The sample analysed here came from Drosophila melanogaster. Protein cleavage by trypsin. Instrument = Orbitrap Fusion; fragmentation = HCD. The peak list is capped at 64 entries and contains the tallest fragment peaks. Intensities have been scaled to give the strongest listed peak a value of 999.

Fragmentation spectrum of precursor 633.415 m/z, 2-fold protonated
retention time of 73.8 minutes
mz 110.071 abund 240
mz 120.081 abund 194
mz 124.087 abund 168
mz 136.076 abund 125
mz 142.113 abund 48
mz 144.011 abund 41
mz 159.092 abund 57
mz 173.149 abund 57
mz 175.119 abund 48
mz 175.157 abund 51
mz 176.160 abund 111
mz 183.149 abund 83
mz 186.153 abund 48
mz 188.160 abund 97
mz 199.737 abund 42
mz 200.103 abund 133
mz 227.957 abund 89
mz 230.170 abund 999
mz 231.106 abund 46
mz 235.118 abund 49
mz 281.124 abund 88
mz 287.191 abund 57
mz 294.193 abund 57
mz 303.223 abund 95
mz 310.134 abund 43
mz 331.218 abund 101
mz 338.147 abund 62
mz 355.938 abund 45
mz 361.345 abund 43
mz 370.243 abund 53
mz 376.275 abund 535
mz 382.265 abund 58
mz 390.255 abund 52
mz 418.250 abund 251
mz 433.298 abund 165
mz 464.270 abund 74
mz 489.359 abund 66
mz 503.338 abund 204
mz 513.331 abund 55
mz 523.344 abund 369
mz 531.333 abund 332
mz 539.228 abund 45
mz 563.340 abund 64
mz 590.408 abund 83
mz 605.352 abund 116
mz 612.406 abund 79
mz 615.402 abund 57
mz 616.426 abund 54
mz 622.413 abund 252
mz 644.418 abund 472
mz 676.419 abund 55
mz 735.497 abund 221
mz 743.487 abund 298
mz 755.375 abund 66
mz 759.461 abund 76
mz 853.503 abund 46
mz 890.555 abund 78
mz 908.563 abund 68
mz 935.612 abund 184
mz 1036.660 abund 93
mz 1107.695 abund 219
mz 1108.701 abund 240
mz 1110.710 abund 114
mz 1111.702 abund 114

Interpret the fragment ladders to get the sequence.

Precursor at m/z 633.415 and 2+, hence neutral mass 1264.815 Da.

Beginning at water plus a proton (19.018), read the y ions from the C-terminus:
y1 376.275: +357.257 = K(+229.16)
y2 523.344: +147.069 = F
y3 622.413: +99.069 = V
y4 735.497: +113.084 = L/I
y6 935.612: +200.115 = a gap that fits L/I + S, or T + V (order open)
Gap between the last y ion and the whole peptide (MH+): 330.21 = T with the terminal +229.16

Starting from a proton (1.007), the b series reads from the N-terminus:
b1 331.218: +330.211 = T with the terminal +229.16
b2 418.250: +87.032 = S
b3 531.333: +113.083 = L/I
b4 644.418: +113.085 = L/I
b5 743.487: +99.069 = V
b6 890.555: +147.068 = F
(MH+ - H2O) less the final b ion: 357.26 = K(+229.16)

The matching sequence is (+229.16)-TSILVFK(+229.16), which has a calculated mass of 1264.816 Da. These steps cannot tell L from I.

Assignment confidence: 99%
Explained peaks: {"immonium F": 120.081, "whole tag": 230.170, "a1": 303.223, "b1": 331.218, "y1": 376.275, "a2": 390.255, "b2": 418.250, "a3": 503.338, "y2": 523.344, "b3": 531.333, "a4": 616.426, "y3": 622.413, "b4": 644.418, "y4": 735.497, "b5": 743.487, "b6": 890.555, "y6": 935.612}